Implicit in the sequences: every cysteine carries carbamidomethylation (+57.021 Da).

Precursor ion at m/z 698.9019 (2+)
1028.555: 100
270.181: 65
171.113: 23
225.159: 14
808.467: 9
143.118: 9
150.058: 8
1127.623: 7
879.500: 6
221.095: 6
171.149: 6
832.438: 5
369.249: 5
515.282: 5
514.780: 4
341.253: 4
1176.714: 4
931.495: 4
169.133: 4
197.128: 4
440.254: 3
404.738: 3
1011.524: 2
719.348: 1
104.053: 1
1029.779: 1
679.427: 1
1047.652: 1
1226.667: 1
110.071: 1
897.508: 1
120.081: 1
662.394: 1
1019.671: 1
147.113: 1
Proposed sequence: GLVVPVIRNVEAM (confident)
PTMs: none
Explained intensity: 84%
Backbone bonds with an ion: 8 of 12
Order not fixed by the main ion series: G1-L2, R8-E11
Peak assignments: imm(M) (104.053) | a2+ (143.118) | y1+ (150.058) | internal VP-CO (169.133) | b2+ (171.113) | internal VP (197.128) | y2+ (221.095) | b3+ (270.181) | a4+ (341.253) | b4+ (369.249) | y9++ (514.780) | y9++ M+1 (515.282) | internal PVIRNV (679.427) | y6+ (719.348) | y7+ (832.438) | y8+ (931.495) | y9-NH3+ (1011.524) | y9+ (1028.555) | y10+ (1127.623) | b11+ (1176.714)

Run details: The sample analysed here came from Homo sapiens. Sample conditions: method: Q Exactive, LC-MS/MS. For these spectra the fragmentation method was HCD.